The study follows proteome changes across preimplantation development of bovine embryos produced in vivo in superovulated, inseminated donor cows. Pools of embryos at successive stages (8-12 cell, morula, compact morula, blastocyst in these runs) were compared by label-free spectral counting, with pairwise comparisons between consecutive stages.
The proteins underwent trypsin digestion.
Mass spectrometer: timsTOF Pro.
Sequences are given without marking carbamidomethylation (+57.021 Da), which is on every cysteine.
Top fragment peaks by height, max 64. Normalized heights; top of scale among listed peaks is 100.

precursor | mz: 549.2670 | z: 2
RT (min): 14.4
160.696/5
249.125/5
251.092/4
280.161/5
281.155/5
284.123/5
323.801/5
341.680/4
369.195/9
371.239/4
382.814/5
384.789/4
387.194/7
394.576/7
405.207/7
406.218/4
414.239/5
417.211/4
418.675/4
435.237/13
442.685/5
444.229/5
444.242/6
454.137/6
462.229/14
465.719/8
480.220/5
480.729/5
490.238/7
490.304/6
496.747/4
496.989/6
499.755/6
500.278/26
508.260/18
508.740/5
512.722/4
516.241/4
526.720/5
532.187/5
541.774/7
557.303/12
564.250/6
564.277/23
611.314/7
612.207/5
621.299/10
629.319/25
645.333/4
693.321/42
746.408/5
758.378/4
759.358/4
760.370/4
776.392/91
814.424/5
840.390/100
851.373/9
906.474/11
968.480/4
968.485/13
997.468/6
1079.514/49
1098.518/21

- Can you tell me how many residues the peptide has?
  Length: 8 residues.

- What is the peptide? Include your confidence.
  EKFEEM(+15.99)IR - confident, 99%

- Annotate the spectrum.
  435.237 y3 +M(+15.99)IR, 564.277 y4 +E, 693.321 y5 +E, 840.390 y6 +F, 968.485 y7 +K, 405.207 b3 +EKF, 371.239 y3-CH4SO, 500.278 y4-CH4SO, 629.319 y5-CH4SO, 776.392 y6-CH4SO, 516.241 b4-H2O

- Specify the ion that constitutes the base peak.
  mz=840.390; ion=y6; description=the last 6 residues (FEEMIR), charge 1+

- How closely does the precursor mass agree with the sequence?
  Using the theoretical m/z of 549.2684, one obtains an error of -2.6 ppm.

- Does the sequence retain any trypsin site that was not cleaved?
  The chain stayed uncut after K2, which makes 1.